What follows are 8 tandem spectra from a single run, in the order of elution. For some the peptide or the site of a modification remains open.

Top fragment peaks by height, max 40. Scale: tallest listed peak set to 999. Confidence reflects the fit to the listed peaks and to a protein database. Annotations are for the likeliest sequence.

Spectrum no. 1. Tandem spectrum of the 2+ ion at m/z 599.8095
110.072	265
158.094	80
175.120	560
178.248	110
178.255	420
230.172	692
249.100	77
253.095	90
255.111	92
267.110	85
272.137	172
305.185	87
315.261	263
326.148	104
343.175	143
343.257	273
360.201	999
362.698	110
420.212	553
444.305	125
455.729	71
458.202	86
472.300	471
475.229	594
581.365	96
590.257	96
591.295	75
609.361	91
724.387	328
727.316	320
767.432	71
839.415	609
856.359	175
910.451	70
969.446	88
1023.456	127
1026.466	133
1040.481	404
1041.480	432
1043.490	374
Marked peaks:
175.12: y1+
360.20: y3+
475.23: y4+
590.26: y5+
727.32: y6+
856.36: y7+
343.26: b1+
472.30: b2+
609.36: b3+
724.39: b4+
362.70: b4++
839.42: b5+
420.21: b5++
910.45: b6+
455.73: b6++
158.09: y1-NH3+
272.14: y2-NH3+
343.18: y3-NH3+
458.20: y4-NH3+
315.26: a1+
444.31: a2+
581.37: a3+
591.30: p-NH3++
249.10: internal EH-H2O
253.10: internal HD
267.11: internal EH
110.07: imm(H)
230.17: cleaved tag
Ranking:
1. (tmt)-LEHDDANR [near certain]
Molecular formula: C46[13C]4H80N15[15N]O18
Monoisotopic mass: 1197.5941 Da
Backbone bonds with an ion: 7 of 7
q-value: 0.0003
Protein match: DNA-directed RNA polymerase subunit beta (rpoB, B8G1V8)
Cleavage: one end was not made by the enzyme

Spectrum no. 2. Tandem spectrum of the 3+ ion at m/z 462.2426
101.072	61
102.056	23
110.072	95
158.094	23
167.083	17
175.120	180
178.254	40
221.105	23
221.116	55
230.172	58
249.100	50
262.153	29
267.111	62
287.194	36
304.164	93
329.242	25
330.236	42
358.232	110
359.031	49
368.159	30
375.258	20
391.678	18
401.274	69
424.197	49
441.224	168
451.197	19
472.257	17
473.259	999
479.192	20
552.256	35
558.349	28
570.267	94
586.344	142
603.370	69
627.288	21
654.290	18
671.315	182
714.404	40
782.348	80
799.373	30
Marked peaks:
175.12: y1+
304.16: y2+
441.22: y3+
221.12: y3++
570.27: y4+
671.32: y5+
799.37: y6+
287.19: b1+
358.23: b2+
473.26: b3+
586.34: b4+
714.40: b5+
158.09: y1-NH3+
424.20: y3-NH3+
552.26: y4-H2O+
654.29: y5-NH3+
782.35: y6-NH3+
391.68: y6-NH3++
330.24: a2+
558.35: a4+
249.10: internal EH-H2O
267.11: internal EH
368.16: internal TEH
101.07: imm(Q)
102.06: imm(E)
110.07: imm(H)
230.17: cleaved tag
Ranking:
1. (tmt)-GADLQTEHER [near certain]
Molecular formula: C54[13C]4H94N17[15N]O21
Monoisotopic mass: 1383.6945 Da
Backbone bonds with an ion: 9 of 9
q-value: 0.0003
Protein match: Asparagine--tRNA ligase (asnS, Q24MK1)
Cleavage: one end was not made by the enzyme

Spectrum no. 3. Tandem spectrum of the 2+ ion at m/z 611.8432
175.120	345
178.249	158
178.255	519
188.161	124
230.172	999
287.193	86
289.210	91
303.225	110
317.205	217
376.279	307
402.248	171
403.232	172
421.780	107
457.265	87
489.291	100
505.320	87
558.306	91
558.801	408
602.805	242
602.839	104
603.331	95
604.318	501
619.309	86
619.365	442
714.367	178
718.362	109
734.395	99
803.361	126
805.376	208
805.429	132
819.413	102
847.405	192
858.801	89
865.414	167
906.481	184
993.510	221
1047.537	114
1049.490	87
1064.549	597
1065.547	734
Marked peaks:
376.28: y1+
505.32: y2+
619.37: y3+
734.40: y4+
805.43: y5+
906.48: y6+
317.21: b1+
489.29: b3+
604.32: b4+
718.36: b5+
847.41: b6+
289.21: a1+
819.41: a6+
602.84: p-H2O++
603.33: p-NH3++
230.17: cleaved tag
Ranking:
1. (tmt)-STADNEK(tmt) [near certain]
Molecular formula: C45[13C]8H89N11[15N]2O19
Monoisotopic mass: 1221.6607 Da
Backbone bonds with an ion: 6 of 6
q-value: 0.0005
Protein match: Rubrerythrin (Dhaf_0382, B8G1S6)
Cleavage: one end was not made by the enzyme

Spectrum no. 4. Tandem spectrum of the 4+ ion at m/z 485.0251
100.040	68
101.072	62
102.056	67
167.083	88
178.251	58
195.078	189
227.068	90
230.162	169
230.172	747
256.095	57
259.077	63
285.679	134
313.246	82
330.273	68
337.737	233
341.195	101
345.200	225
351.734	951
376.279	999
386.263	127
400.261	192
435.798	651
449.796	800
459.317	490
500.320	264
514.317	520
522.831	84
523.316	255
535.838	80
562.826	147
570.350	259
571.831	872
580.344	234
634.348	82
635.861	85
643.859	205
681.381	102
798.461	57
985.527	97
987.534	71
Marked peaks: no ion series assigned
Ranking: no reliable match

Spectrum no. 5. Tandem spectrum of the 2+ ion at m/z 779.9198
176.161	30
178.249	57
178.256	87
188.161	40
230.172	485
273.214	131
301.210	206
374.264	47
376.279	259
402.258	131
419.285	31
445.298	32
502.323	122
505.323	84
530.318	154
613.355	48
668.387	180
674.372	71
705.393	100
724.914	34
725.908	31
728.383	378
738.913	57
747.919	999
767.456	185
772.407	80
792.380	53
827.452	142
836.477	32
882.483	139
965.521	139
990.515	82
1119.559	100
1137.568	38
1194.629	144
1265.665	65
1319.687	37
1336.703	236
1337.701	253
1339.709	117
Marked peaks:
376.28: y1+
505.32: y2+
668.39: y3+
767.46: y4+
882.48: y5+
301.21: b1+
402.26: b2+
530.32: b3+
792.38: b5+
965.52: y6-CH4SO+
1194.63: y8-CH4SO+
613.36: b4-CH4SO+
728.38: b5-CH4SO+
827.45: b6-CH4SO+
990.52: b7-CH4SO+
1119.56: b8-CH4SO+
273.21: a1+
374.26: a2+
502.32: a3+
747.92: p-CH4SO++
230.17: cleaved tag
Ranking:
1. (tmt)-ATQM(ox)DVYEK(tmt) [near certain]
Molecular formula: C62[13C]8H113N13[15N]2O22S
Monoisotopic mass: 1557.8114 Da
Backbone bonds with an ion: 8 of 8
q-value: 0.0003
Protein match: Glutamine--fructose-6-phosphate aminotransferase [isomerizing] (glmS, B8FX13)
Cleavage: one end was not made by the enzyme

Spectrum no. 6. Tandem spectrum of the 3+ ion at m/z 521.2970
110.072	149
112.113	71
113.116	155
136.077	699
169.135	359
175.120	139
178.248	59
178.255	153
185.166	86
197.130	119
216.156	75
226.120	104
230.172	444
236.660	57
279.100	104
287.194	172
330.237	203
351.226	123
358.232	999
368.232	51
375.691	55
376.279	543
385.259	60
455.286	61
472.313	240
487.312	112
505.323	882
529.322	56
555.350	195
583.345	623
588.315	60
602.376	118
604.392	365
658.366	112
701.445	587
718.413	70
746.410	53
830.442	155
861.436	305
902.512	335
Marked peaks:
376.28: y1+
505.32: y2+
604.39: y3+
701.45: y4+
351.23: y4++
287.19: b1+
358.23: b2+
455.29: b3+
583.35: b4+
746.41: b5+
861.44: b6+
487.31: y2-H2O+
330.24: a2+
555.35: a4+
718.41: a5+
169.14: internal PV-CO
197.13: internal PV
226.12: internal PQ
279.10: internal YD
136.08: imm(Y)
230.17: cleaved tag
Ranking:
1. (tmt)-GAPQYDPVEK(tmt) [near certain]
Molecular formula: C65[13C]8H114N14[15N]2O21
Monoisotopic mass: 1560.8554 Da
Backbone bonds with an ion: 9 of 9
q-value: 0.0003
Protein match: 4Fe-4S ferredoxin iron-sulfur binding domain protein (Dhaf_3470, B8FQ27)
Cleavage: one end was not made by the enzyme

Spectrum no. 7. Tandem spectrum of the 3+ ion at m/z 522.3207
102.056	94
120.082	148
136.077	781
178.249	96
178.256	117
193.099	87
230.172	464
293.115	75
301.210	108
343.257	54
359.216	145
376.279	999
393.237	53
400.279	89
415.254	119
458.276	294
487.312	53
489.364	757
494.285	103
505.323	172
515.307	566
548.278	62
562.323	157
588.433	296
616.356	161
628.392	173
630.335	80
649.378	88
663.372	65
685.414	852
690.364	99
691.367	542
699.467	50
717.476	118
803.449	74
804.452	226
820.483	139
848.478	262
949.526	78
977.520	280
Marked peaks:
376.28: y1+
489.36: y2+
588.43: y3+
717.48: y4+
301.21: b1+
400.28: b2+
515.31: b3+
628.39: b4+
685.41: b5+
848.48: b6+
977.52: b7+
699.47: y4-H2O+
487.31: a3+
820.48: a6+
949.53: a7+
293.12: internal YE
102.06: imm(E)
136.08: imm(Y)
230.17: cleaved tag
Ranking:
1. (tmt)-AVDLGYEVIK(tmt) [near certain]
Molecular formula: C67[13C]8H123N13[15N]2O20
Monoisotopic mass: 1563.9278 Da
Backbone bonds with an ion: 9 of 9
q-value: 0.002
Protein match: Uncharacterized protein (Dhaf_1039, B8FZM5)
Cleavage: one end was not made by the enzyme

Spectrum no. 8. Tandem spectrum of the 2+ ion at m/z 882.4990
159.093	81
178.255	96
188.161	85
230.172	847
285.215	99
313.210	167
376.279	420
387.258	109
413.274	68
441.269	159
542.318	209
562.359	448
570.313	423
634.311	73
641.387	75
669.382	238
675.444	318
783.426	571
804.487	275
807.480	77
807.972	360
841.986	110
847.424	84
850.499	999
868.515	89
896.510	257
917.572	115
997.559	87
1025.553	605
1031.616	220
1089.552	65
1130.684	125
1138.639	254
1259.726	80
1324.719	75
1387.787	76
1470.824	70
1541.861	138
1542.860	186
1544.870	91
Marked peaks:
376.28: y1+
562.36: y2+
675.44: y3+
804.49: y4+
917.57: y5+
1031.62: y6+
1130.68: y7+
1259.73: y8+
1387.79: y9+
634.31: b3+
847.42: b5+
1089.55: b7+
441.27: b2-CH4SO+
570.31: b3-CH4SO+
669.38: b4-CH4SO+
783.43: b5-CH4SO+
896.51: b6-CH4SO+
1025.55: b7-CH4SO+
1138.64: b8-CH4SO+
1324.72: b9-CH4SO+
850.50: p-CH4SO++
159.09: imm(W)
230.17: cleaved tag
Ranking:
1. (tmt)-M(ox)QEVNIELWK(tmt) [near certain]
Molecular formula: C74[13C]8H132N16[15N]2O22S
Monoisotopic mass: 1762.9693 Da
Backbone bonds with an ion: 9 of 9
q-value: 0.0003
Protein match: Glutamine synthetase catalytic region (Dhaf_1327, B8G265)
Cleavage: one end was not made by the enzyme

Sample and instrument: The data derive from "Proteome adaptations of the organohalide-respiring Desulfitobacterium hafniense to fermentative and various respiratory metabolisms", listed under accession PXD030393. The sample was taken from Desulfitobacterium hafniense DCB-2. Conditions of this sample: strain: DCB-2; material: cells; extract: OFF-Gel peptide fraction; fraction: 02. Proteolysis: trypsin. Fragmentation: HCD; instrument: Orbitrap Fusion Lumos.